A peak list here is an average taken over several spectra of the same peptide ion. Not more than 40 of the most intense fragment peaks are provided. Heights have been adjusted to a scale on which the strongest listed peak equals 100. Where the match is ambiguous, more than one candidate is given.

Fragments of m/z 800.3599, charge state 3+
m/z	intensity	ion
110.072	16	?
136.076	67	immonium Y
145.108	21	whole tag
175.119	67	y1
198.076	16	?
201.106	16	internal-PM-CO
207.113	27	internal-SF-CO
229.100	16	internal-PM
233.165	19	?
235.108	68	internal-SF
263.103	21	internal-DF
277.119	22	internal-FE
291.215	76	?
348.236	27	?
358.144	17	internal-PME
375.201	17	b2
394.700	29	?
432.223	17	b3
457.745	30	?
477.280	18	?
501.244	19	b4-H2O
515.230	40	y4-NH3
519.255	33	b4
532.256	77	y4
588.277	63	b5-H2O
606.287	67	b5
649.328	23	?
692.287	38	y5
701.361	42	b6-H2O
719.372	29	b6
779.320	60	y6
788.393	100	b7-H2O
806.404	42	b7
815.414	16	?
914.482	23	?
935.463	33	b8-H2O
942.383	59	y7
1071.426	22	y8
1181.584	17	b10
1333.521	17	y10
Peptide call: [iTRAQ4plex]-TEGSSISFIDFEYSC[Carbamidomethyl]PMER
Estimated probability: 99%
Mods: an iTRAQ 4-plex tag on the N-terminus and carbamidomethylation on C15
Formula: C101[13C]3H155N24[15N]O36S2
Calculated monoisotopic mass: 2398.0579 Da
Explained intensity: 79%
Backbone bonds with an ion: 14 of 18

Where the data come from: The sample derives from Plasmodium falciparum. Method used for fragmentation: HCD.